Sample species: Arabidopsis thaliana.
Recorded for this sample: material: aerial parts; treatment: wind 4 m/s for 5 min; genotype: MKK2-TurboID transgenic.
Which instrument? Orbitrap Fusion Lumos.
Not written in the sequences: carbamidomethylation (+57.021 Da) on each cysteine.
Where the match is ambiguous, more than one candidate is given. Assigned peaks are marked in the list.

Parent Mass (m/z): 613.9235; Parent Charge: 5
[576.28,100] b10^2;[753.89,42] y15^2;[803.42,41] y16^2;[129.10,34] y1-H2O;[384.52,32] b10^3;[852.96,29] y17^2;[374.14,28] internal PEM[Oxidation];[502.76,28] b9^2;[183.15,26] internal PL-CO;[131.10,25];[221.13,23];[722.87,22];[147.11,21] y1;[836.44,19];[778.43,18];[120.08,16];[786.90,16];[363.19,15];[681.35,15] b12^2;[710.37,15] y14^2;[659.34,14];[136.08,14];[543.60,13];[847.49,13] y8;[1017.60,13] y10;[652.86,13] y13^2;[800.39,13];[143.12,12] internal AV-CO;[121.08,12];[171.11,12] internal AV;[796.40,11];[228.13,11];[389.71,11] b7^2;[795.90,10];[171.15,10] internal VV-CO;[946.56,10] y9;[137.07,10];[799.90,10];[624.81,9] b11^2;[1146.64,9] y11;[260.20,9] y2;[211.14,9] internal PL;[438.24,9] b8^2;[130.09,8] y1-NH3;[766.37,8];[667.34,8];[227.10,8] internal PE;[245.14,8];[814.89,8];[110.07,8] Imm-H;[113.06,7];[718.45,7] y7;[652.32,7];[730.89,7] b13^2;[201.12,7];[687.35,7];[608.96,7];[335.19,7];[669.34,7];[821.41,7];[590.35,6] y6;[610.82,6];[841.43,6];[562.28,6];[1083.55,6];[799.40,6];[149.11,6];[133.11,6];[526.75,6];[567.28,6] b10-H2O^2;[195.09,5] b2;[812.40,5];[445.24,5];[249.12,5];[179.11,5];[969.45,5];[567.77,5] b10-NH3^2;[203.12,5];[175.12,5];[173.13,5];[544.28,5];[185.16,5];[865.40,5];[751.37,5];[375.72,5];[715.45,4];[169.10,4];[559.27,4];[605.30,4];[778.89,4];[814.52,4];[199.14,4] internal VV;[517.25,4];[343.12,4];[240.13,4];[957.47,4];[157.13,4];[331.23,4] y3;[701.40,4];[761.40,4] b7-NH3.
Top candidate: GHKIENVPEM[Oxidation]PLVVSDSAEAVEKTSAAIK (confidence 99%)
Molecular formula: C132H221N35O46S
Calculated mass: 3064.5751 Da
Intensity explained: 55%
Neutral mass: 3064.581 Da